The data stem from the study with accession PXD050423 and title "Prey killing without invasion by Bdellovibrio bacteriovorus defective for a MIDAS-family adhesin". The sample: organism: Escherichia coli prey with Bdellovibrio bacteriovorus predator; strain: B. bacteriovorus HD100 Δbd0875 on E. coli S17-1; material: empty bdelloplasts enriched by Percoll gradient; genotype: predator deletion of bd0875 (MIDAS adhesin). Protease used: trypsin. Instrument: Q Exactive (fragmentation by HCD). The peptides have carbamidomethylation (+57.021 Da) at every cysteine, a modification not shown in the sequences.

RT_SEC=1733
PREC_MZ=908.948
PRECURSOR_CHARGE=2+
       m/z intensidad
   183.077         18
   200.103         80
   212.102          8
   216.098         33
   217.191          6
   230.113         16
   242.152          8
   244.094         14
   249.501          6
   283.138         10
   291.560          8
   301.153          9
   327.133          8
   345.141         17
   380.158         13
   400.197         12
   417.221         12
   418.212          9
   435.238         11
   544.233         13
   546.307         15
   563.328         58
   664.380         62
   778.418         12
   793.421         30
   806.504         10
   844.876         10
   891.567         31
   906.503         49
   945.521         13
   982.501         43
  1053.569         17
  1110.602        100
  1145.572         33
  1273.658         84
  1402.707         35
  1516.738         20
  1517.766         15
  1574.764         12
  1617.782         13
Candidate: AQTNEYGFLETPYRK (0.99)
PTMs: none
Matched intensity: 73%
Backbone bonds with an ion: 10 of 14
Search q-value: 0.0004
Observed mass: 1815.881 Da
Peptide ends: one end was not made by the enzyme
Residues the ladder does not order: A1-Q2, P12-K15
Assigned peaks:
- 183.08: b2-NH3
- 200.10: b2
- 212.10: int. QT-H2O
- 216.10: int. TN
- 230.11: int. QT
- 244.09: int. NE
- 283.14: b3-H2O
- 301.15: b3
- 345.14: int. TNE
- 417.22: int. PYR
- 544.23: b5
- 546.31: y4-NH3
- 563.33: y4
- 664.38: y5
- 793.42: y6
- 906.50: y7
- 1053.57: y8
- 1110.60: y9
- 1273.66: y10
- 1402.71: y11
- 1516.74: y12
- 1617.78: y13